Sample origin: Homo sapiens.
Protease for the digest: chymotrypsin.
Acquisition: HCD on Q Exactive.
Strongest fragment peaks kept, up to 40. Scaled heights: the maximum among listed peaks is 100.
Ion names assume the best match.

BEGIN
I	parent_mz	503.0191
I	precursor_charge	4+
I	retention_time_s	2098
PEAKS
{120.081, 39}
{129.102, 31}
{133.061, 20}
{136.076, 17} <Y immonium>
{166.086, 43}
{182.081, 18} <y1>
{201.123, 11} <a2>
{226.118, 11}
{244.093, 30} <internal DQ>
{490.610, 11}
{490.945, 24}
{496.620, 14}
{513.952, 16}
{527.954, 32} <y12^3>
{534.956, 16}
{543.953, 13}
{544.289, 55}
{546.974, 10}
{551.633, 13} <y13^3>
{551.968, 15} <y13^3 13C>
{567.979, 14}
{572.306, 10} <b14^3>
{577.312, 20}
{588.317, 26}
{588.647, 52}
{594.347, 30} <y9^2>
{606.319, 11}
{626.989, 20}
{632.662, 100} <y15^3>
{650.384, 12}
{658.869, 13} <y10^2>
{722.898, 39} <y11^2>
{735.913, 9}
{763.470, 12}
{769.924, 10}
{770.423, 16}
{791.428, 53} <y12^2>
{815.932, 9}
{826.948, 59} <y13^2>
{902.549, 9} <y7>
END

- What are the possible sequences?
  * IDQAHQEERPIRQILY (firm)

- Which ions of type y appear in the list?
  y1, y7, y9, y10, y11, y12, y13 and y15.